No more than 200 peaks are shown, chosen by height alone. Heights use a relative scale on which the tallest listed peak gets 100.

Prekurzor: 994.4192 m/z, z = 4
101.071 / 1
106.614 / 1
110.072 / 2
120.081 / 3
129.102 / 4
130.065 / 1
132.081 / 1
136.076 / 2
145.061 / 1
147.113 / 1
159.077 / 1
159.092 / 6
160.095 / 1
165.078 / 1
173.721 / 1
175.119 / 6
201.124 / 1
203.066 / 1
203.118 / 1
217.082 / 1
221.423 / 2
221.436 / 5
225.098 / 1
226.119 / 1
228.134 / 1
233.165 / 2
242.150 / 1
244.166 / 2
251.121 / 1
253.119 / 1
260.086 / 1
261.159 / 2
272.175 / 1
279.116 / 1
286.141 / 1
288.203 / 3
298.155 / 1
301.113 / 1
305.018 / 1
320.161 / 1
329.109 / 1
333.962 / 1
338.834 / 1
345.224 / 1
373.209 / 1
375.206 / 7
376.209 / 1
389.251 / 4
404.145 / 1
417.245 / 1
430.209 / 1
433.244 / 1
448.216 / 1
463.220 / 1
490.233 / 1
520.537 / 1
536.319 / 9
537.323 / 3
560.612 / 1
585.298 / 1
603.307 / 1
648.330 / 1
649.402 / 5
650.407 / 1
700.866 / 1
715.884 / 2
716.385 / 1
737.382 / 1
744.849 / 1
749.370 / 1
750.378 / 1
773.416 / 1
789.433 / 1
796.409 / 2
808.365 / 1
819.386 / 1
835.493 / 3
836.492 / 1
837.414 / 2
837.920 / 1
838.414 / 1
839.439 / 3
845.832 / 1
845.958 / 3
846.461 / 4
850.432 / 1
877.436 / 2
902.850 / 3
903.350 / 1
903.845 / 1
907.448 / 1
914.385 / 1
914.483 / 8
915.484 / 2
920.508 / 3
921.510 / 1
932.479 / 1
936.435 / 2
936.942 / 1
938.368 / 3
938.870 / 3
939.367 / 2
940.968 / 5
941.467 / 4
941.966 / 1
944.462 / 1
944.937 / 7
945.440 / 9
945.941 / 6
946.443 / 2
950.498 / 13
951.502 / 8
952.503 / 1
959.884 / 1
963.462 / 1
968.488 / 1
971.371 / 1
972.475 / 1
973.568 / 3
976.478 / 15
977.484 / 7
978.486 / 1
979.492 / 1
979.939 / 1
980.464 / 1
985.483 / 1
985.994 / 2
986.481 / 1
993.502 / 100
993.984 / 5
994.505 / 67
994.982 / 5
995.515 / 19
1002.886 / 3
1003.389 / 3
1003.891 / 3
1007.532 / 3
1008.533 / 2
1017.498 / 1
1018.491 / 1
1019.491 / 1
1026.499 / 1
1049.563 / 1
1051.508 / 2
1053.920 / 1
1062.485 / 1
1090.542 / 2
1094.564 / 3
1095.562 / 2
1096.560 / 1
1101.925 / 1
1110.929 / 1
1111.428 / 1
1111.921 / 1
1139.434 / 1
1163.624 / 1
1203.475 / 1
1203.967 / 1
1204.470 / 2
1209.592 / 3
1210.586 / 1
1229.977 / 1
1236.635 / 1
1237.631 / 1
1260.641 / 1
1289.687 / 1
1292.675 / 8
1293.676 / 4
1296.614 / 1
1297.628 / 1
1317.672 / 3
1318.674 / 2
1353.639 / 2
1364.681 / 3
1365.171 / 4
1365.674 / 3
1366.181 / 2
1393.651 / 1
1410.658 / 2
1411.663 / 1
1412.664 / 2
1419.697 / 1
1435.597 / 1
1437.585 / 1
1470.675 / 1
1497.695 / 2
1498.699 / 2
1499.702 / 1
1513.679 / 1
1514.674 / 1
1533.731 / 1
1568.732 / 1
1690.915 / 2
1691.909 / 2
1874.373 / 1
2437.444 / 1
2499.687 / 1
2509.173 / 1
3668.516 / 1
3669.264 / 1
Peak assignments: 536.319 [y4] | 175.119 [y1] | 159.092 [immonium W] | 649.402 [y5] | 389.251 [y3] | 1094.564 [y9] | 1002.886 [b18++] | 1007.532 [y8] | 537.323 [y4 iso1] | 1209.592 [y10] | 288.203 [y2] | 1003.891 [b18++ iso2] | 120.081 [immonium F] | 938.368 [b17++] | 1003.389 [b18++ iso1] | 938.870 [b17++ iso1] | 902.850 [b16++] | 1410.658 [y13] | 1498.699 [y14 iso1] | 1497.695 [y14] | 1008.533 [y8 iso1] | 110.072 [immonium H] | 1204.470 [b22++ iso2] | 939.367 [b17++ iso2] | 1095.562 [y9 iso1] | 1353.639 [y12] | 1203.475 [b22++] | 1203.967 [b22++ iso1] | 1210.586 [y10 iso1] | 1411.663 [y13 iso1] | 1139.434 [b21++] | 1111.428 [b20++ iso1] | 101.071 [immonium Q] | 650.407 [y5 iso1] | 1111.921 [b20++ iso2] | 1297.628 [y11 iso1] | 903.350 [b16++ iso1] | 1568.732 [y15] | 298.155 [b2-NH3] | 1096.560 [y9 iso2] | 1499.702 [y14 iso2] | 1229.977 [b23-H2O++] | 160.095 [immonium W iso1] | 903.845 [b16++ iso2] | 1296.614 [y11] | 1393.651 [y13-NH3] | 1110.929 [b20++] | 301.113 [int. DGQ] | 1101.925 [b20-H2O++] | 260.086 [int. GSD]
Best hit: WKAEQSHDDSSSEDSDAETDGQASGGSDSGDWIFTIR as its M+1 isotope, probability 90%
Modified residues: none | Formula: C163H237N47O70 | Calculated mass: 3972.6430 Da | Matched intensity: 19% | Cleavages seen: 18 of 36 | Protein's organism: Homo sapiens | Observed mass: 3973.648 Da (M+1 peak)

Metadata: This sample is of Homo sapiens origin. Experimental condition: material: bladder tissue; method: LC-MS/MS, Q Exactive HF. Digestion protease: trypsin. The experiment used HCD for fragmentation.